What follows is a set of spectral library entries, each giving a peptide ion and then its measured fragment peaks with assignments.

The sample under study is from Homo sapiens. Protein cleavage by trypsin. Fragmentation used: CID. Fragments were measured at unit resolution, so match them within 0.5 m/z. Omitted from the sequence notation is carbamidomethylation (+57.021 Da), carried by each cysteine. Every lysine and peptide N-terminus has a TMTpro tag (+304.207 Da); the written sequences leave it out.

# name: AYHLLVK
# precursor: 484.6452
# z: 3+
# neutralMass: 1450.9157
|| m/z || Int. || assignment ||
|| 290.20 || 9 ||  ||
|| 320.22 || 5 ||  ||
|| 324.63 || 5 ||  ||
|| 338.67 || 71 || b3++ ||
|| 339.11 || 22 ||  ||
|| 381.19 || 5 ||  ||
|| 394.66 || 7 ||  ||
|| 395.22 || 100 || b4++ ||
|| 395.71 || 24 ||  ||
|| 437.78 || 9 ||  ||
|| 438.40 || 7 ||  ||
|| 450.38 || 6 ||  ||
|| 451.26 || 67 || y1 ||
|| 451.72 || 79 || b5++ ||
|| 452.21 || 32 ||  ||
|| 452.67 || 7 ||  ||
|| 463.40 || 6 ||  ||
|| 470.22 || 5 ||  ||
|| 472.45 || 8 ||  ||
|| 475.61 || 13 ||  ||
|| 476.17 || 9 ||  ||
|| 478.54 || 16 ||  ||
|| 479.01 || 7 ||  ||
|| 501.21 || 22 || b6++ ||
|| 501.79 || 15 ||  ||
|| 539.27 || 14 || b2 ||
|| 550.35 || 81 || y2 ||
|| 551.32 || 15 || y2 isotope ||
|| 639.47 || 5 ||  ||
|| 646.30 || 9 ||  ||
|| 647.26 || 7 ||  ||
|| 647.85 || 9 ||  ||
|| 648.35 || 9 || a3 ||
|| 648.83 || 8 ||  ||
|| 649.28 || 9 ||  ||
|| 663.46 || 47 || y3 ||
|| 664.41 || 15 || y3 isotope ||
|| 676.32 || 15 || b3 ||
|| 677.33 || 6 || b3 isotope ||
|| 776.51 || 6 || y4 ||
P(correct): 99%